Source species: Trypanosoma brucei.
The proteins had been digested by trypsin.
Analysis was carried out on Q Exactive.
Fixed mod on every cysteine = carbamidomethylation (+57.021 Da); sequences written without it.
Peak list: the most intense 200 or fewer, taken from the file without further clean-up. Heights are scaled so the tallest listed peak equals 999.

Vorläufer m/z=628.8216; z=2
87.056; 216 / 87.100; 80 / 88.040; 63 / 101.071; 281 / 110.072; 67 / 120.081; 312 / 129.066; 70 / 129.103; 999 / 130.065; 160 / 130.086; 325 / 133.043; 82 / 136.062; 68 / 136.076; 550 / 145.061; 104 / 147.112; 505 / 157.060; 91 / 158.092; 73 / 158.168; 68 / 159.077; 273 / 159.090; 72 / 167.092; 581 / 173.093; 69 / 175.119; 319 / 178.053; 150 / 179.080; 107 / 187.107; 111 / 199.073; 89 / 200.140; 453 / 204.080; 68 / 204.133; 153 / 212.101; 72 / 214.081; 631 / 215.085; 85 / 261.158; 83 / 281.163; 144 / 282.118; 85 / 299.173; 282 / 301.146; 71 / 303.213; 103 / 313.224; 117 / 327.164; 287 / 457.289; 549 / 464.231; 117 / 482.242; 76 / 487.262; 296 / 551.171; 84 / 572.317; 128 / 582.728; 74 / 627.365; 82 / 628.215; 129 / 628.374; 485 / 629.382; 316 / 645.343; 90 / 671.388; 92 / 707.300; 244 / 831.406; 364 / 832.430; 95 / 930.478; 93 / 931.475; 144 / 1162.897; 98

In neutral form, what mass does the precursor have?
First m/z − 1.00728, then × 2: 1255.629 Da.

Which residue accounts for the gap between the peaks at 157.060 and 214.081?
A residue mass of 57.021, that of glycine (G), matches the observed gap of 57.021.

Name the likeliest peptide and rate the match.
[Formyl]-QGLVCVDGKPR 0.90

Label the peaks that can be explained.
88.040 imm D
101.071 imm Q
129.066 a1
133.043 imm C(cam)
157.060 b1
158.092 y1-NH3
175.119 y1
214.081 b2
215.085 b2 isotope
299.173 a3
327.164 b3
457.289 y4
572.317 y5
671.388 y6
831.406 y7
930.478 y8

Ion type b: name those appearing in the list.
b1, b2 and b3.